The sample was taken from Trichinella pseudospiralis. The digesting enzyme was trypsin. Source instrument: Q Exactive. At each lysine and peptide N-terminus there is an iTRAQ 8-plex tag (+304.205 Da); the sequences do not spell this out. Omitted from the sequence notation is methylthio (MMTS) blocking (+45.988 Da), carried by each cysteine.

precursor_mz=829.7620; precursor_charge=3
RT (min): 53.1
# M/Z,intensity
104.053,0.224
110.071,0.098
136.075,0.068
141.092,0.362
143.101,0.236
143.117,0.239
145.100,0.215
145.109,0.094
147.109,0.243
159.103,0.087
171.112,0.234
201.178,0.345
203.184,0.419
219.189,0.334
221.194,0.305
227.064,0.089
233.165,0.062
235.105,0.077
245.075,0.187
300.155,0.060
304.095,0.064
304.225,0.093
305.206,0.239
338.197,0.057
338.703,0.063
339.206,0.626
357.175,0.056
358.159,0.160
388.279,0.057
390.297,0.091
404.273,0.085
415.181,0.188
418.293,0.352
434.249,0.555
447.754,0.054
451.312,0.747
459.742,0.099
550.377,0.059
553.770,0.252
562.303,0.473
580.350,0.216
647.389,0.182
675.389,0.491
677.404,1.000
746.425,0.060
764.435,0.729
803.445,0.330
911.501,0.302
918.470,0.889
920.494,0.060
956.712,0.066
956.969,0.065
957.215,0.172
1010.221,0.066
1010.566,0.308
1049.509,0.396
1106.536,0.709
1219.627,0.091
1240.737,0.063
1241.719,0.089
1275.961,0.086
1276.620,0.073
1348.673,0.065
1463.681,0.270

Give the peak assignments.
104.05 = imm. M, 143.12 = int. GL-CO, 171.11 = int. GL, 227.06 = int. ED-H2O, 235.11 = int. FS, 245.08 = int. ED, 305.21 = cleaved tag, 339.21 = y3(2+), 357.18 = int. LQD, 434.25 = b1, 451.31 = y1, 562.30 = b2, 580.35 = y2, 647.39 = a3, 675.39 = b3, 677.40 = y3, 746.43 = y4-H2O, 764.44 = y4, 803.45 = b4, 911.50 = y5, 918.47 = b5, 1049.51 = b6, 1106.54 = b7, 1463.68 = b10

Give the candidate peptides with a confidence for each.
EQLQDMGLEDLFSPEK
Confidence in the match: very strong, 99%

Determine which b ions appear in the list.
b1, b2, b3, b4, b5, b6, b7 and b10.